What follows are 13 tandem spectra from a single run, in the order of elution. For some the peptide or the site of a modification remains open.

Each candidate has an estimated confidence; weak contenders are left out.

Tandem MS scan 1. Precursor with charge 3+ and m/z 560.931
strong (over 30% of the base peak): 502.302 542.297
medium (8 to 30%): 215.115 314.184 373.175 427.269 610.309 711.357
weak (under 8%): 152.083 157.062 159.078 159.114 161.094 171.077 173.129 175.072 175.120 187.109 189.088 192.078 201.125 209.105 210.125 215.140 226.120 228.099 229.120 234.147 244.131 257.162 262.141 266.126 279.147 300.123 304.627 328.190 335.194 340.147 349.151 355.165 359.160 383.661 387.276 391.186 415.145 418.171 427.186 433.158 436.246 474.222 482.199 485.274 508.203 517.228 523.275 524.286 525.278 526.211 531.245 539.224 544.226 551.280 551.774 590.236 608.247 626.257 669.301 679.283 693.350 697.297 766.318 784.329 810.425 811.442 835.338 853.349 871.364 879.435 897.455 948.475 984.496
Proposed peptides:
1. AHGTDGSASSVTSSTTSK [confident, 99%]
Fragment ions:
ion	m/z
b(2)	209.105
y(2)	234.147
y(5) 2+	262.141
b(3)	266.126
b(7)-H2O 2+	304.627
y(3)	335.194
b(8)-H2O 2+	340.147
b(8) 2+	349.151
b(9)-H2O 2+	383.661
y(4)	436.246
b(5)	482.199
y(5)	523.275
b(6)	539.224
b(7)-H2O	608.247
y(6)	610.309
b(7)	626.257
a(8)	669.301
b(8)-H2O	679.283
y(7)-H2O	693.350
b(8)	697.297
y(7)	711.357
b(9)-H2O	766.318
b(9)	784.329
y(8)	810.425
b(10)-H2O	853.349
b(10)	871.364
y(9)	897.455
y(10)	984.496

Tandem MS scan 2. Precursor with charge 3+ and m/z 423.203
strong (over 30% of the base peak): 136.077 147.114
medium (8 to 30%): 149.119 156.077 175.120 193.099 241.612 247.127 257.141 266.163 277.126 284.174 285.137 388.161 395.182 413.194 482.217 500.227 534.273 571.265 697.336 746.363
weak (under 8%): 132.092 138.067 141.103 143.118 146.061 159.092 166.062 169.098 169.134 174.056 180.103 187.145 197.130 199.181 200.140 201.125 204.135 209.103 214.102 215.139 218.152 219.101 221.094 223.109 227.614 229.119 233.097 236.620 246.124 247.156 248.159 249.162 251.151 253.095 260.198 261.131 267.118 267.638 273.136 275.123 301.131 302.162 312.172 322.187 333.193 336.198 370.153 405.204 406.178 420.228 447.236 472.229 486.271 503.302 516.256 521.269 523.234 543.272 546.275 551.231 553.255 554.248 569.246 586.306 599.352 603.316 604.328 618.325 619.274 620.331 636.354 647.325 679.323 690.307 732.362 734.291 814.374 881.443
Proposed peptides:
1. HFQSAYSYHK [confident, 99%]
Fragment ions:
ion	m/z
Y immonium	136.077
y(1)	147.114
b(4)-H2O 2+	241.612
a(2)	257.141
y(2)-H2O	266.163
y(4) 2+	267.638
internal YH-CO	273.136
b(5)-H2O 2+	277.126
y(2)	284.174
b(2)	285.137
internal YH	301.131
internal SYH-H2O	370.153
internal SYH	388.161
b(3)-H2O	395.182
b(3)	413.194
y(3)	447.236
b(4)-H2O	482.217
b(4)	500.227
y(4)-H2O	516.256
y(4)	534.273
a(5)	543.272
internal YSYH	551.231
b(5)-H2O	553.255
b(5)	571.265
y(5)-H2O	679.323
y(5)	697.336

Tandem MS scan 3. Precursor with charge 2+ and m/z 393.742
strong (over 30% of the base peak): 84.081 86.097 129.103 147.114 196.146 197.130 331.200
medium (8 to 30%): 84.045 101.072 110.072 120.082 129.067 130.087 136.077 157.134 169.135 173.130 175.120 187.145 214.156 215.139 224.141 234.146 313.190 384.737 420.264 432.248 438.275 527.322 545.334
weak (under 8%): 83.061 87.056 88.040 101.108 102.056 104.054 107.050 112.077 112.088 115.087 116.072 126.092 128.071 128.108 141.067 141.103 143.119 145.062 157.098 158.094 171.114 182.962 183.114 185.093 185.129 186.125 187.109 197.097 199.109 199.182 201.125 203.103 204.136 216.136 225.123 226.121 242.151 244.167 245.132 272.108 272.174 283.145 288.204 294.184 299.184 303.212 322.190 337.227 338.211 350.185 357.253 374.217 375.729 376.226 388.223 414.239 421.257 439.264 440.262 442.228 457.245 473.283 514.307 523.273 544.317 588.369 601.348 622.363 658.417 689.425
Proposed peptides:
1. QILTPSK [confident, 99%]
Fragment ions:
ion	m/z
Q-NH3 immonium	84.045
K-NH3 immonium	84.081
L/I immonium	86.097
a(1)	101.072
K immonium	101.108
y(1)-H2O	129.103
y(1)-NH3	130.087
y(1)	147.114
internal PS-CO	157.098
internal TP-CO	171.114
internal PS	185.093
internal LT-CO	187.145
internal LT-H2O	197.130
internal TP	199.109
a(2)	214.156
internal LT	215.139
y(2)-H2O	216.136
b(2)-H2O	224.141
b(2)-NH3	225.123
y(2)	234.146
b(2)	242.151
y(3)-H2O	313.190
y(3)	331.200
b(3)-H2O	337.227
b(3)-NH3	338.211
parent-H2O 2+	384.737
y(4)-H2O	414.239
y(4)	432.248
b(4)-H2O	438.275
y(5)-H2O	527.322
y(5)	545.334
b(6)-H2O	622.363
y(6)	658.417

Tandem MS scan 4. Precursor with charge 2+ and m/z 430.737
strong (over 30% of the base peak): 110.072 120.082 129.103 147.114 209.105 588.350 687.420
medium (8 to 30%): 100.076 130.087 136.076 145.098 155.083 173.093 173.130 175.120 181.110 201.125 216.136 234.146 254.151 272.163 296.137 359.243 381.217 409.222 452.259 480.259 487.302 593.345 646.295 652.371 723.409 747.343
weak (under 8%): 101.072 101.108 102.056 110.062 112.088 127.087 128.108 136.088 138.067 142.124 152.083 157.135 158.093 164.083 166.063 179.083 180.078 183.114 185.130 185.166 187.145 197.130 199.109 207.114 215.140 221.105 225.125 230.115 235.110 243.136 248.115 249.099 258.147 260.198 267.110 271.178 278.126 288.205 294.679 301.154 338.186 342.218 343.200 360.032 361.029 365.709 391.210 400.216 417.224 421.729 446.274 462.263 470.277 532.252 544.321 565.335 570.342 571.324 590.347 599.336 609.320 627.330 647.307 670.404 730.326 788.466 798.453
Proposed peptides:
1. HASLAFSK [confident, 99%]
Fragment ions:
ion	m/z
K immonium	101.108
H immonium	110.072
F immonium	120.082
y(1)-H2O	129.103
y(1)-NH3	130.087
y(1)	147.114
a(2)	181.110
b(2)	209.105
y(2)-H2O	216.136
y(2)	234.146
b(3)-H2O	278.126
b(3)	296.137
internal ASLA	343.200
y(3)	381.217
b(4)-H2O	391.210
b(4)	409.222
parent-H2O 2+	421.729
b(5)	480.259
y(5)	565.335
a(6)	599.336
b(6)-H2O	609.320
b(6)	627.330
y(6)	652.371
y(7)	723.409
Looks chimeric with: ATVTQAIR, charge 2, m/z 430.26; its peaks: b(2) 173.093, y(1) 175.120, b(3) 272.163, y(2) 288.205, y(3) 359.243, y(4) 487.302, y(5) 588.350, y(6) 687.420, y(7) 788.466

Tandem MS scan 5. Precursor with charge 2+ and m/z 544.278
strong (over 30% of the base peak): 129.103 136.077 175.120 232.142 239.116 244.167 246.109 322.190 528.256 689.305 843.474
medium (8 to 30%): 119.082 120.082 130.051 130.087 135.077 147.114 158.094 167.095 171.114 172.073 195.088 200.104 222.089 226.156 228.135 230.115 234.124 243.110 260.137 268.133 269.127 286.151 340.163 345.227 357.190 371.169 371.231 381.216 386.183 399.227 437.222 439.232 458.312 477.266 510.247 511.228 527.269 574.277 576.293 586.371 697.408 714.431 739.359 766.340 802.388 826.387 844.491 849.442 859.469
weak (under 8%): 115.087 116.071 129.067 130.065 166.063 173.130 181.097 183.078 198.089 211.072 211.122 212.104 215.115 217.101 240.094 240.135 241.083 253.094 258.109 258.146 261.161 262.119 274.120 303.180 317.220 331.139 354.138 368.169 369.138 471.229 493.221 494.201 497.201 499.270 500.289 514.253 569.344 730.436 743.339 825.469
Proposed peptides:
1. THFLETDPK [confident, 98%]
Fragment ions:
ion	m/z
F immonium	120.082
y(1)-H2O	129.103
y(1)-NH3	130.087
y(1)	147.114
a(2)	211.122
y(2)-H2O	226.156
b(2)	239.116
y(2)	244.167
b(3)	386.183
b(8) 2+	471.229
b(4)	499.270
y(7)	849.442
Looks chimeric with: NFSYHTYR, charge 2, m/z 544.25; its peaks: y(1) 175.120, b(2) 262.119, y(3) 439.232, y(4) 576.293, y(5) 739.359, y(6) 826.387

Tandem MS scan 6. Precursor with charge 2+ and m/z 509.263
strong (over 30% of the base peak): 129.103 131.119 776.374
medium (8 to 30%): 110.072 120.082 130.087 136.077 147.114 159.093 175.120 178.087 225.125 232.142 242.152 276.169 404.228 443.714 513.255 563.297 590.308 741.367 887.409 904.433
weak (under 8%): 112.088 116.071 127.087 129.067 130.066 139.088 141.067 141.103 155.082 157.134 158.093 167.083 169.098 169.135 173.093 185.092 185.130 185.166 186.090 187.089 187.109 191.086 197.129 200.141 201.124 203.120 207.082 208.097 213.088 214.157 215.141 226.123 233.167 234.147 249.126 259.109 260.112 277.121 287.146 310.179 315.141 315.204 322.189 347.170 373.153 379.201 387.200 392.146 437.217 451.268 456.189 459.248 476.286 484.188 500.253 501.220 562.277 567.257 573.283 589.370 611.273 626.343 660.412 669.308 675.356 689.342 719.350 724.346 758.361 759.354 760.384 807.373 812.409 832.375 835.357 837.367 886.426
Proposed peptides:
1. IQGEWQTR [confident, 99%]
Fragment ions:
ion	m/z
R-NH3 immonium	112.088
y(1)-NH3	158.093
W immonium	159.093
y(1)	175.120
a(2)	214.157
b(2)-NH3	225.125
b(2)	242.152
y(2)	276.169
y(4)-NH3 2+	287.146
internal GEW	373.153
y(3)-NH3	387.200
y(3)	404.228
y(7)-H2O 2+	443.714
parent-H2O 2+	500.253
y(4)-NH3	573.283
y(4)	590.308
y(5)	719.350
b(6)-H2O	724.346
y(6)-H2O	758.361
y(6)-NH3	759.354
y(6)	776.374
y(7)-H2O	886.426
y(7)-NH3	887.409
y(7)	904.433

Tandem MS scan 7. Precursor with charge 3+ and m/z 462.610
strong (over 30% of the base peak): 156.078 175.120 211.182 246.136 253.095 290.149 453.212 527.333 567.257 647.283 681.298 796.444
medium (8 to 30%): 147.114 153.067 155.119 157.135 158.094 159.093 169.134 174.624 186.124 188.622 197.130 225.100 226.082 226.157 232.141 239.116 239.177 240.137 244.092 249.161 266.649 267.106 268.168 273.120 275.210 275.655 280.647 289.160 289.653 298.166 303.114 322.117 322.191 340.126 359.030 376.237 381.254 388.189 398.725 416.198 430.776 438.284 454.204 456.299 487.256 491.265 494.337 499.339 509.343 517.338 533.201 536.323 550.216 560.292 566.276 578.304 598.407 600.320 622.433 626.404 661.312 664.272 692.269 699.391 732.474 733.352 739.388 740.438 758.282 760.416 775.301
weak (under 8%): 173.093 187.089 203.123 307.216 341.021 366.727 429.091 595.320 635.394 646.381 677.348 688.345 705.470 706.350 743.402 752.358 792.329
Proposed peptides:
1. RLVSAVNEIEKK [probable, 90%]
Fragment ions:
ion	m/z
y(1)	147.114
y(2)	275.210
b(4)-H2O	438.284
b(4)	456.299
a(5)	499.339
y(4)	517.338
b(5)	527.333
a(6)	598.407
b(6)	626.404
y(5)	646.381
b(7)	740.438
y(6)-NH3	743.402
y(6)	760.416

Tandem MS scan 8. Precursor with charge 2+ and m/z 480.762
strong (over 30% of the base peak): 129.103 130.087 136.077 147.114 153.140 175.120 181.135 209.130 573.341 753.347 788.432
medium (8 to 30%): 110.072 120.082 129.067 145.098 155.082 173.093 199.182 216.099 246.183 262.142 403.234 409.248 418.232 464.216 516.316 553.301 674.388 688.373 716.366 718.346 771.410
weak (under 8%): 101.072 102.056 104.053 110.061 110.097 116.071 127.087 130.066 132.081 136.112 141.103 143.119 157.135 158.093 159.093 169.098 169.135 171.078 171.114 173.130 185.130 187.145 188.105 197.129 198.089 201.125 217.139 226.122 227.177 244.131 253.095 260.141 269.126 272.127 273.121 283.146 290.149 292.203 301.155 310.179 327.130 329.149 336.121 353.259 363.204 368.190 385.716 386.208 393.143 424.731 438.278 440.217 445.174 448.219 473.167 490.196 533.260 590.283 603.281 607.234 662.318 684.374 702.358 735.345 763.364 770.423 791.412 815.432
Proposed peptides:
1. ATNTGLLDR [confident, 99%]
Fragment ions:
ion	m/z
a(2)	145.098
b(2)-H2O	155.082
y(1)-NH3	158.093
b(2)	173.093
y(1)	175.120
b(3)-H2O	269.126
y(2)-NH3	273.121
y(2)	290.149
y(7)-H2O 2+	385.716
y(3)-NH3	386.208
y(3)	403.234
y(4)	516.316
y(5)	573.341
y(6)	674.388
y(7)-H2O	770.423
y(7)-NH3	771.410
y(7)	788.432

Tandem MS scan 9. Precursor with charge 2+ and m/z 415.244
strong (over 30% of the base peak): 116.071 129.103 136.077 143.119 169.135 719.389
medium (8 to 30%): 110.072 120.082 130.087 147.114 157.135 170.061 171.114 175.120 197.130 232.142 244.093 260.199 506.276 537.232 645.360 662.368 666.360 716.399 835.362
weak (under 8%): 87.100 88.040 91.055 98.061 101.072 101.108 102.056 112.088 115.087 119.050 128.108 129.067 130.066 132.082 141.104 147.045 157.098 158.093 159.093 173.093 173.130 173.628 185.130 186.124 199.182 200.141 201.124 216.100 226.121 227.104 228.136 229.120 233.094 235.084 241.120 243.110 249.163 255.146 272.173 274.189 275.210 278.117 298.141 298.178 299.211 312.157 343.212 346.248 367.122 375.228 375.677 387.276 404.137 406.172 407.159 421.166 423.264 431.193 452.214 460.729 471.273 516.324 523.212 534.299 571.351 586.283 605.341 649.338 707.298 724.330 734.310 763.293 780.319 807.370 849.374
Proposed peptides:
1. IAEEIVR [likely, 75%]
2. LADLIER [unlikely, 15%]
More than one peptide fits the precursor and some of the fragments.
Fragment ions for the leading candidate:
ion	m/z
E immonium	102.056
R-NH3 immonium	112.088
a(2)	157.135
y(1)-NH3	158.093
y(1)	175.120
b(2)	185.130
y(2)	274.189
y(3)	387.276
y(5)	645.360
y(6)	716.399

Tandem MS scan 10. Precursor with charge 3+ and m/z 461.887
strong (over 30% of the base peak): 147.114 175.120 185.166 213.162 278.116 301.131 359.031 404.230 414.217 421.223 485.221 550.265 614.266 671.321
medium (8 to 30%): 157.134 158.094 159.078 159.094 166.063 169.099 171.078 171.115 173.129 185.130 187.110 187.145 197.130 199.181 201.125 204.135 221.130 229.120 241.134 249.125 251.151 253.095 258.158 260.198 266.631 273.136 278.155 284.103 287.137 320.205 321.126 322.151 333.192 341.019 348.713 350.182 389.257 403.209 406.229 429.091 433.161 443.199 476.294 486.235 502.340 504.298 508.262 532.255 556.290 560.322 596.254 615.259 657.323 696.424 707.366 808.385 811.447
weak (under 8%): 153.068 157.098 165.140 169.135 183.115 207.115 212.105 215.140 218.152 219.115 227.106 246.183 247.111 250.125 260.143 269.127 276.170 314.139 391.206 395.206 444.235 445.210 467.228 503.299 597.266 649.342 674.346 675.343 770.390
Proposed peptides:
1. YHIAADVEYM(ox)R [confident, 99%]
Fragment ions:
ion	m/z
y(2)-NH3 2+	153.068
y(1)-NH3	158.094
y(1)	175.120
y(2)-CH4SO	258.158
a(2)	273.136
b(2)	301.131
b(3)	414.217
y(3)-CH4SO	421.223
y(3)	485.221
y(4)-CH4SO	550.265
b(5)	556.290
y(4)-H2O	596.254
y(4)	614.266
b(6)	671.321
b(7)	770.390

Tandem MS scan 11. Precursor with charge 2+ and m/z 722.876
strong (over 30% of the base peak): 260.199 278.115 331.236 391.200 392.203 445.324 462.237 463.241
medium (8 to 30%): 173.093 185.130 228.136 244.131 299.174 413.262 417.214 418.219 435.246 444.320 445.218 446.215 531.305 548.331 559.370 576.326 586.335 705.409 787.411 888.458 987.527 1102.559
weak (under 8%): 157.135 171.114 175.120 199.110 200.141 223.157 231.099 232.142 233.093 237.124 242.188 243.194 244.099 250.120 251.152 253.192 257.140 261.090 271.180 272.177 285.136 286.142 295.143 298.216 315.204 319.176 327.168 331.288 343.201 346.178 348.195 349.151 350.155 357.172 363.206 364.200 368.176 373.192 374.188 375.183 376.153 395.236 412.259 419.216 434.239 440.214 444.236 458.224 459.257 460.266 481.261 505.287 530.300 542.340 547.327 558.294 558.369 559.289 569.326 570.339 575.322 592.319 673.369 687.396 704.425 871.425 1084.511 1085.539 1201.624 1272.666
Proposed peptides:
1. TAAVDVTNSPGLSGR [probable, 90%]
Fragment ions:
ion	m/z
b(2)	173.093
y(1)	175.120
y(2)	232.142
b(3)	244.131
a(4)	315.204
y(3)	319.176
b(4)	343.201
b(5)-H2O	440.214
b(5)	458.224
y(6)	586.335
y(7)	673.369
y(8)	787.411
y(9)-NH3	871.425
y(9)	888.458
y(10)	987.527
y(11)-NH3	1085.539
y(11)	1102.559
y(12)	1201.624
y(13)	1272.666

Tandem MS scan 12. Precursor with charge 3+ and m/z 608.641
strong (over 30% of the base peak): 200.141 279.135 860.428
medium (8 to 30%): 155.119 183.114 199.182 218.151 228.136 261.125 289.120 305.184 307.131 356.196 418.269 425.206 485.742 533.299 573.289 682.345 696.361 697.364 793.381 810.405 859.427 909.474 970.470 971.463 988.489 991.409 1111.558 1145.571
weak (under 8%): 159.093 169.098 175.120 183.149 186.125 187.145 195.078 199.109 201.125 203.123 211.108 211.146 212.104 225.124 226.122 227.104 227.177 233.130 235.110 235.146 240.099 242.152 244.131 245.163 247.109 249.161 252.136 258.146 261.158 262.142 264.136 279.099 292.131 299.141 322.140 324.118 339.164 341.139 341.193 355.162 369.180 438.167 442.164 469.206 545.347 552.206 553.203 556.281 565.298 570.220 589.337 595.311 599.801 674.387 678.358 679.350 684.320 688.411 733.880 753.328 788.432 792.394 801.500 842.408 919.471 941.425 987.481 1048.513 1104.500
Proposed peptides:
1. NPEQPLPEMNEELRK [confident, 99%]
Fragment ions:
ion	m/z
b(2)-NH3	195.078
y(3)-NH3 2+	200.141
b(2)	212.104
b(3)-NH3	324.118
internal PEQ	355.162
b(4)	469.206
y(4)	545.347
y(9) 2+	573.289
y(5)	674.387
y(11) 2+	678.358
b(6)	679.350
y(12)-NH3 2+	733.880
y(6)	788.432
y(7)	919.471
y(8)	1048.513
y(9)	1145.571

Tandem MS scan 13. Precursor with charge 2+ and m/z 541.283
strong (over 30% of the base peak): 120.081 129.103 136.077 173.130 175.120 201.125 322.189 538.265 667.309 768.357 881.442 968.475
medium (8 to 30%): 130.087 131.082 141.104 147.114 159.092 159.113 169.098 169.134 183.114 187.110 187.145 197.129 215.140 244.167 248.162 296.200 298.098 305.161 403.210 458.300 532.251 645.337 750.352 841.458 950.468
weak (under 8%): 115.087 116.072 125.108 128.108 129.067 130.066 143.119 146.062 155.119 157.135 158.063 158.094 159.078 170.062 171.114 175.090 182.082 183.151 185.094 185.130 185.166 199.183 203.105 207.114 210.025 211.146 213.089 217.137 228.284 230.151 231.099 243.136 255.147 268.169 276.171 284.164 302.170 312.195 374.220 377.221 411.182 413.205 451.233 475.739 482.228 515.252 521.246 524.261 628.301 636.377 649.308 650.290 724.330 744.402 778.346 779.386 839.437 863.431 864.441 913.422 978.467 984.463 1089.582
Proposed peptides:
1. ISLTESEFR [confident, 99%]
Fragment ions:
ion	m/z
F immonium	120.081
y(1)-NH3	158.094
a(2)	173.130
y(1)	175.120
b(2)-H2O	183.114
internal LT-CO	187.145
internal LT-H2O	197.129
b(2)	201.125
internal TE-CO	203.105
internal TE-H2O	213.089
internal LT	215.140
internal TE	231.099
b(3)-H2O	296.200
y(2)-NH3	305.161
y(2)	322.189
y(3)	451.233
y(8)-H2O 2+	475.739
y(4)	538.265
y(5)	667.309
y(6)-H2O	750.352
y(6)	768.357
y(7)-H2O	863.431
y(7)-H2O isotope	864.441
y(7)	881.442
y(8)-H2O	950.468
y(8)	968.475

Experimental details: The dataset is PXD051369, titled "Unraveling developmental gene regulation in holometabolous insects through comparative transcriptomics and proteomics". The sample derives from Bombyx mori. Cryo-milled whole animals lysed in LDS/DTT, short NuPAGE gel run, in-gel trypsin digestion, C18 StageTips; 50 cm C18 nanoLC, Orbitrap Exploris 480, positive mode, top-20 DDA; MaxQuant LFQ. Recorded for this sample: material: whole animal; time: egg, freshly laid (white); stage: egg. Proteolysis: trypsin. Instrument: Orbitrap Exploris 480, HCD.